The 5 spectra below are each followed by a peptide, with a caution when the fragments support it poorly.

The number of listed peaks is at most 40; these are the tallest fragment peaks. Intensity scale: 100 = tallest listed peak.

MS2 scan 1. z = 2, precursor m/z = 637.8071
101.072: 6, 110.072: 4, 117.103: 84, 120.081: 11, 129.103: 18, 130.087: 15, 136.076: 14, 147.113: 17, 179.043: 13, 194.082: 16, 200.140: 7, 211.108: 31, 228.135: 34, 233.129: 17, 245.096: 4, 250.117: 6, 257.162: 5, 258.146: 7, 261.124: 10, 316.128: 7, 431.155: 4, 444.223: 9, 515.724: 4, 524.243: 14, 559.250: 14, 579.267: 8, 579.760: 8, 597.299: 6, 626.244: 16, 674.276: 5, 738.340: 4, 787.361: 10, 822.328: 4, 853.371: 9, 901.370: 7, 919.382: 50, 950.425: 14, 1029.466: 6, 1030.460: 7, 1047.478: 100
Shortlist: {"VQPYLDDFQK + a sodium ion in place of a proton (+21.982 Da) (site open)": "90%"}
Peak identities: 101.07 is Imm-Q, 120.08 is Imm-F, 129.10 is y1-H2O+, 130.09 is y1-NH3+, 136.08 is Imm-Y, 147.11 is y1+, 200.14 is a2+, 211.11 is b2-NH3+, 228.14 is b2+, 233.13 is int(PY-CO), 257.16 is y2-H2O+, 258.15 is y2-NH3+, 261.12 is int(PY), 515.72 is y8-NH3++, 524.24 is y8++, 579.27 is y9-H2O++, 579.76 is y9-NH3++, 626.24 is int(PYLD(na)D), 674.28 is y5+, 738.34 is b6+, 787.36 is y6+, 853.37 is b7+, 950.43 is y7+, 1029.47 is y8-H2O+, 1030.46 is y8-NH3+, 1047.48 is y8+

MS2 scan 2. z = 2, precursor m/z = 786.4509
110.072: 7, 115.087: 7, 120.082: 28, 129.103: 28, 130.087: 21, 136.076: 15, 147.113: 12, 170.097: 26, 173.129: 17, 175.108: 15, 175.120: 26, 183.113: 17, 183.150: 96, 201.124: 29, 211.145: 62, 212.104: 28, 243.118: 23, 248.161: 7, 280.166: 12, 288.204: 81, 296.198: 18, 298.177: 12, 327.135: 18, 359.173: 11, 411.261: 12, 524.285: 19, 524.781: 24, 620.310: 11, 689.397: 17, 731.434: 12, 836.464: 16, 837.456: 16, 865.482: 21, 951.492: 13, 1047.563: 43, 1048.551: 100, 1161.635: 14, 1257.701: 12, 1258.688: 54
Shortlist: {"ISLPLPN(deam)FSSLNLR": "85%", "ISLPLPNFSSLN(deam)LR": "10%"}
These differ only in where the modification sits.
Modified residues: deamidation on N7; Calculated mass: 1570.8719 Da; Precursor error: +9.8 ppm; Cleavages seen: 9 of 13
Peak identities under the best match: 120.08 is Imm-F, 173.13 is a2+, 175.12 is y1+, 183.11 is b2-H2O+, 183.15 is int(LP-CO), 201.12 is b2+, 211.15 is int(LP), 280.17 is int(SLP-H2O), 288.20 is y2+, 296.20 is b3-H2O+, 298.18 is int(SLP), 411.26 is b4+, 524.78 is y9++, 689.40 is y6+, 836.46 is y7+, 865.48 is b8-H2O+, 951.49 is y8+, 1048.55 is y9+, 1161.64 is y10+, 1258.69 is y11+

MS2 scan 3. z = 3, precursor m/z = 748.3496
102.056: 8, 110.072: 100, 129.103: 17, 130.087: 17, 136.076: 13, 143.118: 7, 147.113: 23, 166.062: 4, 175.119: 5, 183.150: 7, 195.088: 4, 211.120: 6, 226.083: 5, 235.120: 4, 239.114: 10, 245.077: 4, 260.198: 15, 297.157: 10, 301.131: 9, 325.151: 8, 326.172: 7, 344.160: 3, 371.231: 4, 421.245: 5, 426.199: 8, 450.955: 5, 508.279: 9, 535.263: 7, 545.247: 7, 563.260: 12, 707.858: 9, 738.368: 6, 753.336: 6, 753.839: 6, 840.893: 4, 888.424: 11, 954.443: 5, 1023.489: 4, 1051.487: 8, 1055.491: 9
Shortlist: {"AN(-nh3)GVTHPIDYHTTDYADEIK": "70%"}
Peak identities: 102.06 is Imm-E, 110.07 is Imm-H, 129.10 is y1-H2O+, 130.09 is y1-NH3+, 136.08 is Imm-Y, 147.11 is y1+, 211.12 is int(TH-CO), 226.08 is b3+, 235.12 is int(HP), 239.11 is int(TH), 245.08 is int(DE), 260.20 is y2+, 297.16 is a4+, 301.13 is int(YH), 325.15 is b4+, 326.17 is int(PID), 371.23 is y3-H2O+, 426.20 is b5+, 535.26 is a6+, 545.25 is b6-H2O+, 563.26 is b6+, 738.37 is y6+, 753.34 is b14++, 753.84 is b14++ iso1, 840.89 is y14++, 888.42 is b9+, 954.44 is y8+, 1023.49 is a10+, 1051.49 is b10+, 1055.49 is y9+

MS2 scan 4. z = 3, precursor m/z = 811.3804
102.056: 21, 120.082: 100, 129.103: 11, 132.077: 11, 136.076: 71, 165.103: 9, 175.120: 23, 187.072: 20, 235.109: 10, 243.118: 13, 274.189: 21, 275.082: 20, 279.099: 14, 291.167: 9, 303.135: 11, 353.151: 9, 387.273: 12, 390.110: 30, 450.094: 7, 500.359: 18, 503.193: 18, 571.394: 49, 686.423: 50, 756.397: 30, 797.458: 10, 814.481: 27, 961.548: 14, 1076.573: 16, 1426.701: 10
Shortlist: {"NC(cam)DLFEEVGEYDFQN(deam)ALIVR": "99%"}
Modified residues: carbamidomethylation on C2 and deamidation on N15; Calculated mass: 2431.1002 Da; Precursor error: +7.9 ppm; Cleavages seen: 12 of 19
Peak identities: 102.06 is Imm-E, 120.08 is Imm-F, 136.08 is Imm-Y, 175.12 is y1+, 187.07 is int(GE), 274.19 is y2+, 275.08 is b2+, 279.10 is int(YD), 387.27 is y3+, 390.11 is b3+, 500.36 is y4+, 503.19 is b4+, 571.39 is y5+, 686.42 is y6+, 797.46 is y7-NH3+, 814.48 is y7+, 961.55 is y8+, 1076.57 is y9+

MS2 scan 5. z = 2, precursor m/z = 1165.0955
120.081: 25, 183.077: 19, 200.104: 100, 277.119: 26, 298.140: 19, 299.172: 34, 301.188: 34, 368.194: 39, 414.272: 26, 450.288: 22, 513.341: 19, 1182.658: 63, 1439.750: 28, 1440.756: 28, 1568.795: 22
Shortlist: {"AQVSVFEEGAEPEAMLQVLGPK": "90%"}
Modified residues: none; Calculated mass: 2328.1671 Da; Precursor error: +4.0 ppm; Cleavages seen: 8 of 21
Peak identities: 120.08 is Imm-F, 183.08 is b2-NH3+, 200.10 is b2+, 277.12 is int(FE), 298.14 is int(AEP), 299.17 is b3+, 301.19 is y3+, 368.19 is b4-H2O+, 414.27 is y4+, 513.34 is y5+, 1182.66 is y11+, 1439.75 is y14+, 1440.76 is y14+ iso1, 1568.80 is y15+

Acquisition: Sample source (organism): Equus caballus. Cleavage enzyme: trypsin. MS instrument: Q Exactive.